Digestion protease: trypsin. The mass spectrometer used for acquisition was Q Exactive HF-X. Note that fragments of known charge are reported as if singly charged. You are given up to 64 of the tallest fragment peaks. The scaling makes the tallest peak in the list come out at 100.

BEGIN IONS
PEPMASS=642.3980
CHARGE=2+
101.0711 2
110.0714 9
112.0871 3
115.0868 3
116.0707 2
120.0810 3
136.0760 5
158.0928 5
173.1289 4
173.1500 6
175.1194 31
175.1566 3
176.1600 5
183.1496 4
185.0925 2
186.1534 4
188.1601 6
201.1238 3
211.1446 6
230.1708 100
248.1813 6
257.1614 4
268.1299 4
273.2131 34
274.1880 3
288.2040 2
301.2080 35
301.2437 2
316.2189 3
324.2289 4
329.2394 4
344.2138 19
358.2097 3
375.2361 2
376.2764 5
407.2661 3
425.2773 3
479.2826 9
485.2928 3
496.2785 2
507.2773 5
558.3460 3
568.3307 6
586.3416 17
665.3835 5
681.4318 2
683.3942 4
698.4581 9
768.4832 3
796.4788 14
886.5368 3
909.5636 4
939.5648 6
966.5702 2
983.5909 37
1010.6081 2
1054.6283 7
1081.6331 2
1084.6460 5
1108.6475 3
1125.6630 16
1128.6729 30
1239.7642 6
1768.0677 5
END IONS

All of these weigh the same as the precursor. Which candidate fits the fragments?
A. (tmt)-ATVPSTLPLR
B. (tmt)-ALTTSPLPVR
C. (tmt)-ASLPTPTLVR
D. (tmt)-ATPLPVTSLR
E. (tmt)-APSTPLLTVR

Answer: E
b and y ions matched to peaks: 4 for A, 5 for B, 6 for C, 6 for D and 13 for E.

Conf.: high
What each peak is: 175.12 -> y1, 274.19 -> y2, 375.24 -> y3, 698.46 -> y6, 886.54 -> y8, 983.59 -> y9, 301.21 -> b1, 485.29 -> b3, 586.34 -> b4, 683.39 -> b5, 796.48 -> b6, 909.56 -> b7, 1010.61 -> b8, 158.09 -> y1-17, 257.16 -> y2-17, 358.21 -> y3-17, 681.43 -> y6-17, 966.57 -> y9-17, 568.33 -> b4-18, 665.38 -> b5-18, 273.21 -> a1, 558.35 -> a4, 768.48 -> a6, 173.13 -> int TV-28, 183.15 -> int PL-28, 185.09 -> int PS, 201.12 -> int TV, 211.14 -> int PL, 324.23 -> int PLL, 425.28 -> int TPLL, 496.28 -> int PSTPL, 112.09 -> imm(R-17), 230.17 -> whole tag